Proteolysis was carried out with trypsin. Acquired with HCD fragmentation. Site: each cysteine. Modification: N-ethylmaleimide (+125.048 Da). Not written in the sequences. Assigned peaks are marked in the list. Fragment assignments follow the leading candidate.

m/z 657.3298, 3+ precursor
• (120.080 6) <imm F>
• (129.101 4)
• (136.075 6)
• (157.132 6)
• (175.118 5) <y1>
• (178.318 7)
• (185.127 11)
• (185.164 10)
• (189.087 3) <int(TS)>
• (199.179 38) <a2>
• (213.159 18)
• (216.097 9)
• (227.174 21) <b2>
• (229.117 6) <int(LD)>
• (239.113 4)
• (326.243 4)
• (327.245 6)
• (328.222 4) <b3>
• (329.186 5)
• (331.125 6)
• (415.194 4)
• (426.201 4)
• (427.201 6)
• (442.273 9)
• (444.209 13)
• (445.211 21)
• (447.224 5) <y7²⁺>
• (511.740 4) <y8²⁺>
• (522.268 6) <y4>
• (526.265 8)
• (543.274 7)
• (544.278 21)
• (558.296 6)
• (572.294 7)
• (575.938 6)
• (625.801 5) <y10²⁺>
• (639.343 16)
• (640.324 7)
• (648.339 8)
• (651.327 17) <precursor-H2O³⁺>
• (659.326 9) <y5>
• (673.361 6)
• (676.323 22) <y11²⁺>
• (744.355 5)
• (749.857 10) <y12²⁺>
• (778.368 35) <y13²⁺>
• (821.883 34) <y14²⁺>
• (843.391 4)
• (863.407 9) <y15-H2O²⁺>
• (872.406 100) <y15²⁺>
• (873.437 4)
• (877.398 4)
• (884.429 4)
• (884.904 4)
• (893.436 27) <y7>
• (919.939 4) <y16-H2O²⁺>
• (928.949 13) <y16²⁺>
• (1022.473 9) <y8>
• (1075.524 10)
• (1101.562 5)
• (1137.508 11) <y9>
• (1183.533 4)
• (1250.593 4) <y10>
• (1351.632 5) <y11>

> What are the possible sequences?
#1 LLTSGFTLDEPHHFAER, probability 0.99

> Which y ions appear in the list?
y1, y4, y5, y7, y8, y9, y10, y11, y12, y13, y14, y15 and y16.

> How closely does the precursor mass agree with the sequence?
The calculated m/z is 657.3304, so the error is -0.9 ppm.